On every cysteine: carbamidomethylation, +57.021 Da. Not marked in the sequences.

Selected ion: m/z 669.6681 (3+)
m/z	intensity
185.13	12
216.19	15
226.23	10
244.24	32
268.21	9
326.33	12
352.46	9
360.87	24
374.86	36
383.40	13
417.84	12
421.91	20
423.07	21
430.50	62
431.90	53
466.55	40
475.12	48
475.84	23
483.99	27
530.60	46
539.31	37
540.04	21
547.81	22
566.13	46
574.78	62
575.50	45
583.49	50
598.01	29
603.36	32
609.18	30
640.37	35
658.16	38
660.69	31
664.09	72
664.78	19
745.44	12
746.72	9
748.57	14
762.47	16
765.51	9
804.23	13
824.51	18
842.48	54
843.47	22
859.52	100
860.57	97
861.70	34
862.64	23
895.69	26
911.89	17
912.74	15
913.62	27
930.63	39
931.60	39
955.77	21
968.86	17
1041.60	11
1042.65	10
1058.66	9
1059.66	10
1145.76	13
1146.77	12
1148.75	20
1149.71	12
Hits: {"RKPPTANN[Ammonia-loss]SQAPSTNSEPK": 0.30, "RKPPTAN[Ammonia-loss]NSQAPSTNSEPK": 0.30, "RKPPTANNSQAPSTN[Ammonia-loss]SEPK": 0.10}
The peaks do not settle the modification site.
Neutral mass: 2005.982 Da
Fragment matches under the best match:
y2-H2O	226.23
y2	244.24
b2-NH3	268.21
b6^2	326.33
b7^2	383.40
y8^2	430.50
b8^2	431.90
b9^2	475.12
b10^2	539.31
b11^2	574.78
parent-H2O^3	664.09
y7-NH3	745.44
b7-NH3	748.57
y7	762.47
y8	859.52
y9	930.63
y10	1058.66
b10-H2O	1059.66
y11	1145.76
b11	1148.75
b11 iso1	1149.71

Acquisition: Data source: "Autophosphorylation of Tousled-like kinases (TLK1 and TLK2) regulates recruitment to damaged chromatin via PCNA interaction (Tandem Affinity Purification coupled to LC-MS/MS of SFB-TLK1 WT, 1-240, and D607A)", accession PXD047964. The analysed material came from Homo sapiens. Recorded for this sample: strain: HEK293T; material: cells; treatment: tandem affinity purification with SFB-TLK1 bait; extract: streptavidin and S-protein affinity purified complexes. Proteins were digested with trypsin. Source instrument: Orbitrap Fusion Lumos. The fragment scans are low resolution (about ±0.5 m/z).